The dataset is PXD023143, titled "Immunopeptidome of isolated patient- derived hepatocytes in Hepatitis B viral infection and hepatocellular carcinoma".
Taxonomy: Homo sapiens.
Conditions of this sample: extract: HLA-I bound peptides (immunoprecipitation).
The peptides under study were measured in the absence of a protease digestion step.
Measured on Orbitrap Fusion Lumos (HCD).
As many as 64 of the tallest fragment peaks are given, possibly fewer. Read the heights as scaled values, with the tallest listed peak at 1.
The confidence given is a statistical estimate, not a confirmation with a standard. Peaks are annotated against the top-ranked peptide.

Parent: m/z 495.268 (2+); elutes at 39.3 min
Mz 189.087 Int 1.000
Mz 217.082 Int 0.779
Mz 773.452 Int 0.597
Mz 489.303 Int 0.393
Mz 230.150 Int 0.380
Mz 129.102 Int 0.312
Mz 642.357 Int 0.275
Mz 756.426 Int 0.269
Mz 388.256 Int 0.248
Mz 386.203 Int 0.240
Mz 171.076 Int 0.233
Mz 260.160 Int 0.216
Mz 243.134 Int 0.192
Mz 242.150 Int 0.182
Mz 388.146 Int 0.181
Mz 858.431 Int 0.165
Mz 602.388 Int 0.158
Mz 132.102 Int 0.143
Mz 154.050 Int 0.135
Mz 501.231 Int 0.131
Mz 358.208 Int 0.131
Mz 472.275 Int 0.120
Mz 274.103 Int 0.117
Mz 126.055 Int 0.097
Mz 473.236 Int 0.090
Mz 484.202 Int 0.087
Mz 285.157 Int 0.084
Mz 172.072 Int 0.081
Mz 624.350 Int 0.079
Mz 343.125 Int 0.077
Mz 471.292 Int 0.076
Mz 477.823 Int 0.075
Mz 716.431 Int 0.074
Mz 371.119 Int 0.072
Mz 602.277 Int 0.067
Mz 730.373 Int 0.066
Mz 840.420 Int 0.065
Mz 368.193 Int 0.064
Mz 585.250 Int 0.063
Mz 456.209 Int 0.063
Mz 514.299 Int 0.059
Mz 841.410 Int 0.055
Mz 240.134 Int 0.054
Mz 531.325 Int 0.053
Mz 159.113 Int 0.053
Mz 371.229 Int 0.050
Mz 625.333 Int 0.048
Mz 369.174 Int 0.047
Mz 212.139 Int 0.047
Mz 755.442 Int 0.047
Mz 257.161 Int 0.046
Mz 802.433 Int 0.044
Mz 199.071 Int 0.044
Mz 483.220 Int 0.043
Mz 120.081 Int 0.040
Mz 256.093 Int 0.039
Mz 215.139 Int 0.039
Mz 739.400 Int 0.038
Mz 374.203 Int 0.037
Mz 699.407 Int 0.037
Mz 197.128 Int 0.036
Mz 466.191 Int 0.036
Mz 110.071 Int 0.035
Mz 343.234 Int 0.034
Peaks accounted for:
132.102  y1
260.160  y2
388.256  y3
489.303  y4
602.388  y5
716.431  y6
773.452  y7
217.082  b2
274.103  b3
388.146  b4
501.231  b5
602.277  b6
730.373  b7
858.431  b8
242.150  y2-H2O
243.134  y2-NH3
371.229  y3-NH3
471.292  y4-H2O
472.275  y4-NH3
699.407  y6-NH3
755.442  y7-H2O
756.426  y7-NH3
199.071  b2-H2O
256.093  b3-H2O
371.119  b4-NH3
483.220  b5-H2O
484.202  b5-NH3
585.250  b6-NH3
840.420  b8-H2O
841.410  b8-NH3
189.087  a2
473.236  a5
172.072  internal-GN
197.128  internal-IT-H2O
212.139  internal-TK-H2O
215.139  internal-IT
230.150  internal-TK
257.161  internal-KQ
285.157  internal-GNI
343.234  internal-ITK
358.208  internal-TKQ
386.203  internal-GNIT
Matches: {"SEGNITKQL": "99%"}
Modified residues: none
Monoisotopic mass: 988.5189 Da
Explained intensity: 78%
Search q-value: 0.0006
Protein's organism: Homo sapiens
Neutral mass: 988.521 Da
Order not shown by the fragments: S1-E2